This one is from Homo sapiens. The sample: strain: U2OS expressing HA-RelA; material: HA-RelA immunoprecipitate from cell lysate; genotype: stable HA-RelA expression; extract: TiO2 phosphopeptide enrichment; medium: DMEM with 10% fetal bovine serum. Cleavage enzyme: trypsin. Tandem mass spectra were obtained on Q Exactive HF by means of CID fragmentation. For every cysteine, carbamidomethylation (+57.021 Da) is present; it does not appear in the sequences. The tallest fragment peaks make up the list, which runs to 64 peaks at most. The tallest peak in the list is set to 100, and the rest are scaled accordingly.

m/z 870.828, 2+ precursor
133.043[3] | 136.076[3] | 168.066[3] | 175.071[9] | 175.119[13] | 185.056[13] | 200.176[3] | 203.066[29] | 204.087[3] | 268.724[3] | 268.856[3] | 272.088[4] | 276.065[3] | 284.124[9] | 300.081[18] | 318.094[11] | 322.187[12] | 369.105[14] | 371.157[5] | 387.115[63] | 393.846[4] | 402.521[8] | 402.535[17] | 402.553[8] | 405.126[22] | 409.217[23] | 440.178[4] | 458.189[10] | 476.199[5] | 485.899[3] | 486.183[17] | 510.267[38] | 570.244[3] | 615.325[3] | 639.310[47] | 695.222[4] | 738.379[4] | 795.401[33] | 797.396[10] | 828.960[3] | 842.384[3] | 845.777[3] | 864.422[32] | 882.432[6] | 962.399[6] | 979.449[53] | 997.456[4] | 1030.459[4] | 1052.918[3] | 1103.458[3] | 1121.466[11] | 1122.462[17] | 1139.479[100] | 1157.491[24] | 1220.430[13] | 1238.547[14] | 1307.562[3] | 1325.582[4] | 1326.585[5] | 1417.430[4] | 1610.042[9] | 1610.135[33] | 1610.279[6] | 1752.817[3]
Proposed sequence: DSDSVCDS(ph)GVETSFR, probability 99%
Explained intensity: 69%
Cleavages seen: 11 of 14
Ions assigned:
1139.479 y10-H3PO4
387.115 b4-H2O
979.449 y9-H3PO4
639.310 y5
510.267 y4
795.401 y7
864.422 y8-H3PO4
203.066 b2
409.217 y3
405.126 b4
300.081 b3-H2O
486.183 b5-H2O
1238.547 y11-H3PO4
175.119 y1
1220.430 y10-NH3
185.056 b2-H2O
322.187 y2
318.094 b3
175.071 a2
962.399 y8
1326.585 y12-H3PO4 isotope
1325.582 y12-H3PO4
738.379 y6
570.244 y10-H3PO4++
276.065 internal CD
133.043 imm. C(cam)